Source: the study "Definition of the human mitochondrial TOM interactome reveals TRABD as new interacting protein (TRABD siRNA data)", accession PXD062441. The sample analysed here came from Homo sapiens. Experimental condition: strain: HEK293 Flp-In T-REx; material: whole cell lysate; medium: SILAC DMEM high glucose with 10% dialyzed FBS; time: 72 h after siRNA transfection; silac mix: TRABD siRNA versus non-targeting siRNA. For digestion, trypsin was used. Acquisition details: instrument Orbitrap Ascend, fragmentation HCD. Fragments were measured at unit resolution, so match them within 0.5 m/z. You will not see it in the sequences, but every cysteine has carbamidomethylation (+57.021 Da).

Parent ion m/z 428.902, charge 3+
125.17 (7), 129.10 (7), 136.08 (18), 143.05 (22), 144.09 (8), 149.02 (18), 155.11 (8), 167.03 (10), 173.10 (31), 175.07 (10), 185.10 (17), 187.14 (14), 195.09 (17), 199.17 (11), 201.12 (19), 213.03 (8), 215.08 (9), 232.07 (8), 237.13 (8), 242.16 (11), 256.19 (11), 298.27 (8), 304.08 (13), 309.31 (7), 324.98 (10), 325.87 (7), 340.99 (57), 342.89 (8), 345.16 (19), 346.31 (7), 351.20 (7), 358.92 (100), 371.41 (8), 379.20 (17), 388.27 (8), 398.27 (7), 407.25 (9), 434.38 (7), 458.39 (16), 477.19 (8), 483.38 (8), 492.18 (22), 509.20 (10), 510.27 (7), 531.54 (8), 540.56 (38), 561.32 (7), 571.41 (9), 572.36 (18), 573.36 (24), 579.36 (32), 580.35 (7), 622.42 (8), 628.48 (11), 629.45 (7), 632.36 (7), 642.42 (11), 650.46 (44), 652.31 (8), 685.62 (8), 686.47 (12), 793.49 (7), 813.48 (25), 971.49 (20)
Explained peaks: 185.10 y1; 242.16 y2; 379.20 y3; 492.18 y4; 579.36 y5; 650.46 y6; 813.48 y7; 407.25 y7(2+); 971.49 y9; 201.12 b2; 793.49 b8; 167.03 y1-H2O; 561.32 y5-H2O; 632.36 y6-H2O; 398.27 y7-H2O(2+); 309.31 b6-H2O(2+); 388.27 b8-H2O(2+); 173.10 a2; 136.08 Imm-Y; 580.35 y5 13C
Candidates:
1. LSLGTYASLHGR[Label:13C(6)15N(4)], probability 0.99
Calculated monoisotopic mass: 1283.6862 Da; Backbone bonds with an ion: 9 of 11; Precursor neutral mass: 1283.684 Da; Residues the ladder does not order: L1-S2, G4-T5